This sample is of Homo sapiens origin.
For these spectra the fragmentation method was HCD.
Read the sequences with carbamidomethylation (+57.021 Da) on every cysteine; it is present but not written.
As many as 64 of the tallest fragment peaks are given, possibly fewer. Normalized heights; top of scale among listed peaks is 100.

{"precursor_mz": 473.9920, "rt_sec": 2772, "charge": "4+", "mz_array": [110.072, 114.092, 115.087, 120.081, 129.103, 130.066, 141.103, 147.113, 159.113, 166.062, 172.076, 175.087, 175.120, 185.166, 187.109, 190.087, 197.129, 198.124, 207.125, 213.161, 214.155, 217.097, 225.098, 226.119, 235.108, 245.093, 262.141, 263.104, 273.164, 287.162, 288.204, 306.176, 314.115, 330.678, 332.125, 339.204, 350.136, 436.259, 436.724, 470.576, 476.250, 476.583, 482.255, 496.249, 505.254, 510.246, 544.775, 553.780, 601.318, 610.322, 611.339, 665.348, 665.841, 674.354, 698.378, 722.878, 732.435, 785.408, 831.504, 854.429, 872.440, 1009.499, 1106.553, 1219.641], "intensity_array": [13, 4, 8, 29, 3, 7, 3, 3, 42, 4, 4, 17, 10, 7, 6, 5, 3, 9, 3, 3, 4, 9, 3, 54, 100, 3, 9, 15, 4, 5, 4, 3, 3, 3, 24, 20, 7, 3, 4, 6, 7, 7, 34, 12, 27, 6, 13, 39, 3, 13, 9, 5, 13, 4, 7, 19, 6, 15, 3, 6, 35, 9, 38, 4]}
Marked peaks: 175.120: y1 | 288.204: y2 | 611.339: y4 | 306.176: y4^2 | 698.378: y5 | 785.408: y6 | 872.440: y7 | 436.724: y7^2 | 1009.499: y8 | 505.254: y8^2 | 1106.553: y9 | 553.780: y9^2 | 1219.641: y10 | 610.322: y10^2 | 674.354: y11^2 | 722.878: y12^2 | 482.255: y12^3 | 263.104: b2 | 350.136: b3 | 854.429: y7-H2O | 496.249: y8-H2O^2 | 544.775: y9-H2O^2 | 601.318: y10-H2O^2 | 665.348: y11-H2O^2 | 665.841: y11-NH3^2 | 245.093: b2-H2O | 332.125: b3-H2O | 235.108: a2 | 159.113: internal SV-CO | 187.109: internal SV | 197.129: internal VP | 198.124: internal PQ-CO | 225.098: internal HS | 226.119: internal PQ | 339.204: internal PQL | 436.259: internal PQLP | 110.072: immonium H | 120.081: immonium F
Top hit: DFSVPQLPHSSSHWLR, very strong, 99%
Modifications: none; Mass error: +3.1 ppm; Explained intensity: 82%; Cleavages seen: 13 of 15; Protein match: Melanocyte protein PMEL (PMEL, P40967); Protein's organism: Homo sapiens